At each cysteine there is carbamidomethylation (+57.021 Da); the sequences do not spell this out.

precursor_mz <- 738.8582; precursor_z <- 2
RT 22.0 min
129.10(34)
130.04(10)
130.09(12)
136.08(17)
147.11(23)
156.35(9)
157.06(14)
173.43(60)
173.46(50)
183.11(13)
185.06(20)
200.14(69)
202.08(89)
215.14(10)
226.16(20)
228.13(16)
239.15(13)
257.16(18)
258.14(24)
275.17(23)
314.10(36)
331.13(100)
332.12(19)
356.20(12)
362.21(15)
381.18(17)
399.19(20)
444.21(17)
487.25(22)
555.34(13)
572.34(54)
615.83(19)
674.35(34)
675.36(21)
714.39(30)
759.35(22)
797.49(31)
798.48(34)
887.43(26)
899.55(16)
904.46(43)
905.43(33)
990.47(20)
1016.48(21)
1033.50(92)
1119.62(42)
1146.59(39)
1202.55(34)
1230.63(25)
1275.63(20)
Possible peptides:
1. SNEIEW[Trp->Kynurenin]ARPDQK (probable)
PTMs: oxidation to kynurenine on W6
Bonds covered: 8 of 11
Taxon: Fusobacterium nucleatum
Neutral mass: 1475.702 Da
Fragment annotation: b3 = 331.13; y8 = 1033.50; b2 = 202.08; y7 = 904.46; y9 = 1146.59; b3-NH3 = 314.10; b10 = 1202.55; y1-H2O = 129.10; y6 = 714.39; y7-NH3 = 887.43; y2-NH3 = 258.14; y1 = 147.11; y2 = 275.17; y4 = 487.25; y8-NH3 = 1016.48; b8 = 990.47; b2-NH3 = 185.06; y10 = 1275.63; y2-H2O = 257.16; b4 = 444.21; y1-NH3 = 130.09

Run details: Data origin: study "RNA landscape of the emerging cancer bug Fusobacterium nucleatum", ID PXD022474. In terms of species, the sample is from Fusobacterium nucleatum subsp. nucleatum ATCC 23726. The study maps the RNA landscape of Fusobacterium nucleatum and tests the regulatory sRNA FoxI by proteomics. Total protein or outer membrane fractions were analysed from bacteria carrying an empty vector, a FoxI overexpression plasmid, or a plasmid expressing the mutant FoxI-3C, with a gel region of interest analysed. The sample: strain: ATCC 23726. Protein cleavage by trypsin. How were the spectra acquired? On Orbitrap Fusion, using HCD.